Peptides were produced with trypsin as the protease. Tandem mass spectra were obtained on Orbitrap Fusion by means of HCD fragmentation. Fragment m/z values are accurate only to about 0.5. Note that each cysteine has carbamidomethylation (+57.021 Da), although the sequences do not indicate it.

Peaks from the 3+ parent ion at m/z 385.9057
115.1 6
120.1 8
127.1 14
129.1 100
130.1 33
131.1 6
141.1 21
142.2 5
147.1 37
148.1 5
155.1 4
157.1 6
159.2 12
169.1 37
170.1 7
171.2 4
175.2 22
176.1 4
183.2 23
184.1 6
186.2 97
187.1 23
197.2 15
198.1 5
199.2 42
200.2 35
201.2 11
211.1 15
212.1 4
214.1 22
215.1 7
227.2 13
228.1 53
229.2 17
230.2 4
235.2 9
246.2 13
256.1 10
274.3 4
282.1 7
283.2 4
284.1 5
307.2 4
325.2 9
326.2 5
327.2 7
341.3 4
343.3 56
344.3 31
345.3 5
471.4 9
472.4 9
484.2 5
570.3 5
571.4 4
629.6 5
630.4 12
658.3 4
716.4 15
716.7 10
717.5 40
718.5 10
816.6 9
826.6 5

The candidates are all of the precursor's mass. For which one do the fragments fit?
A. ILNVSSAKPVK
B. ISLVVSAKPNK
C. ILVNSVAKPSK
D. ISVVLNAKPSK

Option A.

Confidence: confident, 99%
What each peak is: 147.1 = y1 | 246.2 = y2 | 471.4 = y4 | 629.6 = y6 | 716.4 = y7 | 227.2 = b2 | 341.3 = b3 | 129.1 = y1-H2O | 228.1 = y2-H2O | 325.2 = y3-H2O | 199.2 = a2 | 343.3 = y3 or b7²⁺